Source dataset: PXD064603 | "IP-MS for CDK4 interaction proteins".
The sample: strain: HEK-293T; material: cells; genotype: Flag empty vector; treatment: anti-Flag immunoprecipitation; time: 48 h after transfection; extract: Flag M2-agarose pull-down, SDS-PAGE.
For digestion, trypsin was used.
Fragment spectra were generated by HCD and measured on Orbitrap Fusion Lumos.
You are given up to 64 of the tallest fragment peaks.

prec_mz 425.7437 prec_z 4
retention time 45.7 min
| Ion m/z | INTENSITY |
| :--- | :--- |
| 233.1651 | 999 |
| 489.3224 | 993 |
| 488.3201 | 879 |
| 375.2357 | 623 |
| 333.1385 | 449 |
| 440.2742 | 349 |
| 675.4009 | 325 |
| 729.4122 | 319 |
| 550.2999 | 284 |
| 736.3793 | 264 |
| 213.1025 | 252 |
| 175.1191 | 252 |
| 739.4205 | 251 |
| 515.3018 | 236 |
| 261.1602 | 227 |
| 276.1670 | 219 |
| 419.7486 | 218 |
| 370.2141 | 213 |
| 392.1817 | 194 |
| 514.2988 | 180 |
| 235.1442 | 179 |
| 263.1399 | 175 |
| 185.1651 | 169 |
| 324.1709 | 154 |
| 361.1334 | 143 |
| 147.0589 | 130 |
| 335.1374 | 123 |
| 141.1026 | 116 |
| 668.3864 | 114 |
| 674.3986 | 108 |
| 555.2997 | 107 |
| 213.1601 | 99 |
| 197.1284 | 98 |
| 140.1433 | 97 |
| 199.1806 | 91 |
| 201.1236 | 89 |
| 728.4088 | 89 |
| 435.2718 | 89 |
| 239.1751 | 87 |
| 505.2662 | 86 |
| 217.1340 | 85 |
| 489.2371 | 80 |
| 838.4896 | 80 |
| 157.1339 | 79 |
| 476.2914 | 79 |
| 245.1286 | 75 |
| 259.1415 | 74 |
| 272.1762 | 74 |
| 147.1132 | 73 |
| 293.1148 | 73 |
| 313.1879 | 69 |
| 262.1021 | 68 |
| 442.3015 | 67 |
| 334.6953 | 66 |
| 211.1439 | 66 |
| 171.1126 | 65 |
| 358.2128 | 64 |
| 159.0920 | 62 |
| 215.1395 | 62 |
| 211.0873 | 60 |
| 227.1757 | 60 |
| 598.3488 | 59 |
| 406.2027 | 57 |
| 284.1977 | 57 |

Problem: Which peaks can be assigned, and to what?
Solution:
y1	147.11
a2	235.14
b2-H2O	245.13
b2	263.14
y5++	334.70
y6++	370.21
b3	392.18
y7++	419.75
y3	440.27
y8++	476.29
b4	505.27
y4	555.30
y10++	598.35
y5	668.39
y6	739.42
y7	838.49

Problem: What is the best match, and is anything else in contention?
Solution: VYELPFLVALDHRK - 99%

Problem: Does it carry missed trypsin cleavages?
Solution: The missed-cleavage count is 1, with no cut after R13.